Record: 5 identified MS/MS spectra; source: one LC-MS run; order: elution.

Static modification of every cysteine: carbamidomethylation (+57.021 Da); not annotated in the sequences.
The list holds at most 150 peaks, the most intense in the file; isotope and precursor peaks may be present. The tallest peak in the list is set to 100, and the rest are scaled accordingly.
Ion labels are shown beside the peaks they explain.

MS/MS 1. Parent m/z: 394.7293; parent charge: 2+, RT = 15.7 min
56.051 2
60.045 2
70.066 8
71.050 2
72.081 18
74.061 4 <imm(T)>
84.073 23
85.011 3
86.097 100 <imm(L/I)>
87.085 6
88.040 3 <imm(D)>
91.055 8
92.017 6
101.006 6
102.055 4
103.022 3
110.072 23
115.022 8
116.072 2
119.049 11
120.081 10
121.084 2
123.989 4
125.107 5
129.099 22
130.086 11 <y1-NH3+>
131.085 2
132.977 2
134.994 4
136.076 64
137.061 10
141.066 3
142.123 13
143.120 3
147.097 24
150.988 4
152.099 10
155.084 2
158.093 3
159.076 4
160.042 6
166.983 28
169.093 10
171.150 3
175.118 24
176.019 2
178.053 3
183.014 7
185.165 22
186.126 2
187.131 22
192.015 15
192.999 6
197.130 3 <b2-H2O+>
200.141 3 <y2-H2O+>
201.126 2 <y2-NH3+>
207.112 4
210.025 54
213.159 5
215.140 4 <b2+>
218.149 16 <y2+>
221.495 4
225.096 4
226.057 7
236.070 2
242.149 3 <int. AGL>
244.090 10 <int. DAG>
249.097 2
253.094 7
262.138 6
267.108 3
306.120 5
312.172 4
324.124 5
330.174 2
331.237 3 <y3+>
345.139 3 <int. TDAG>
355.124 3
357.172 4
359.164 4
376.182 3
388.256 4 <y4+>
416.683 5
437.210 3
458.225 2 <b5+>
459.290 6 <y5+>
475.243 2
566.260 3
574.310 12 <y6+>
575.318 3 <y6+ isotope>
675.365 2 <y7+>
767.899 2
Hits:
1) LTDAGLAK, 99%

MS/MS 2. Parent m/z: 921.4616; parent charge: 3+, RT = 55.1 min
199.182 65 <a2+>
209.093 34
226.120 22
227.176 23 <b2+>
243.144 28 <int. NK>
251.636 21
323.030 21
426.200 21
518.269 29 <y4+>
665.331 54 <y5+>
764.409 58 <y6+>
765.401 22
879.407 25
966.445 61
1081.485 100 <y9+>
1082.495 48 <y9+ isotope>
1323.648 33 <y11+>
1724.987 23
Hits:
1) LLNKDQTVVNENANKDSDVFNTQR, 90%

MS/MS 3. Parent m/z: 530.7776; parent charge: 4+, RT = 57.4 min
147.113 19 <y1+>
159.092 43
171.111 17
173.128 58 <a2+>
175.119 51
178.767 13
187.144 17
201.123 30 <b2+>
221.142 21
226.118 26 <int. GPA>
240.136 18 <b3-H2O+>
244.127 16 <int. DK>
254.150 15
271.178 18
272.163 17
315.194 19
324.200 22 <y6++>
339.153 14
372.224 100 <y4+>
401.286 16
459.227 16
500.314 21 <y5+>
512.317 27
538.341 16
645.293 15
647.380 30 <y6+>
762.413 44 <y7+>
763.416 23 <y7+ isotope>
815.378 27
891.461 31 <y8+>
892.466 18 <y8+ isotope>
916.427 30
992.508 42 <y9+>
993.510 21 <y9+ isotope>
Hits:
1) VTGLADKQSDLTEDFKGPAK, 90%

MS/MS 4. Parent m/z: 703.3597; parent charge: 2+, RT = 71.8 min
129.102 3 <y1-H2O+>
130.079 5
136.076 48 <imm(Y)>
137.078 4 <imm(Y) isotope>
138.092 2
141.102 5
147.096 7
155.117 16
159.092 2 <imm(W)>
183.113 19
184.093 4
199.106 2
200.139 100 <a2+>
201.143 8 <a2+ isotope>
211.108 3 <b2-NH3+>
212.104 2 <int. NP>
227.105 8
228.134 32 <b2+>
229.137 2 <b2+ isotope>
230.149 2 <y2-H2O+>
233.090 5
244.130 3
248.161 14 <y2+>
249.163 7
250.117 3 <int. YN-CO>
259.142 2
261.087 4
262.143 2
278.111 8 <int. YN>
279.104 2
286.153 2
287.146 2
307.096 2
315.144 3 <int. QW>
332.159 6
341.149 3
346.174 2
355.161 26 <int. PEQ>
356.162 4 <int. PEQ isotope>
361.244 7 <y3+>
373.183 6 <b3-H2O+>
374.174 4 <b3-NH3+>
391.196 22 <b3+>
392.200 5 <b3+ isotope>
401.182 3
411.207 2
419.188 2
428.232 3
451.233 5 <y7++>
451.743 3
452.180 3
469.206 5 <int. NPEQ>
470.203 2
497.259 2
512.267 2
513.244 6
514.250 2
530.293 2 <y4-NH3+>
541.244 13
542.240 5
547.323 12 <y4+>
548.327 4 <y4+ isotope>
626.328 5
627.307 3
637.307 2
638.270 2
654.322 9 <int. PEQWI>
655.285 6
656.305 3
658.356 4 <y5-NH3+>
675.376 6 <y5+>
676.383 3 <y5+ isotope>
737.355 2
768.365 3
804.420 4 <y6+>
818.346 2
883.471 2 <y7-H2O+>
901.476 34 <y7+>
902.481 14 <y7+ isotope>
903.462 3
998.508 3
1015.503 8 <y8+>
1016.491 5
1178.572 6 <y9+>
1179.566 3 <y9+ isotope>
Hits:
1) NLYNPEQWITK, 99%

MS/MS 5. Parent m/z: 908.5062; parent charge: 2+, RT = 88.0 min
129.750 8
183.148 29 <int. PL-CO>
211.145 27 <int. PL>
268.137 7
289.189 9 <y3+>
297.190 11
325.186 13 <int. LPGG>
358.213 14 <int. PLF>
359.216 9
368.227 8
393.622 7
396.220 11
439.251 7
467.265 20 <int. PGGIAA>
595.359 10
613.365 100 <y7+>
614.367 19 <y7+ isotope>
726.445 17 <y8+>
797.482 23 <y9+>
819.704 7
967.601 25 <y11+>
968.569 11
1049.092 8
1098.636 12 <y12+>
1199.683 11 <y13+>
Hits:
1) TSPLFATMGIALPGGIAAK, 90%

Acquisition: The study covers Streptococcus pneumoniae TIGR4 and Streptococcus pneumoniae D39. Filtered lysates separated on Superdex 75 SEC; fractions 4-5 concentrated (10 kDa cutoff), run on 12% SDS-PAGE, Coomassie-stained bands excised and trypsin-digested; LC-MS/MS on Q Exactive HF. Conditions of this sample: strain: TIGR4; genotype: wild type; material: cell lysate; extract: size-exclusion fractions 4-5, >10 kDa, SDS-PAGE band. Proteolysis: trypsin. The data come from Q Exactive HF.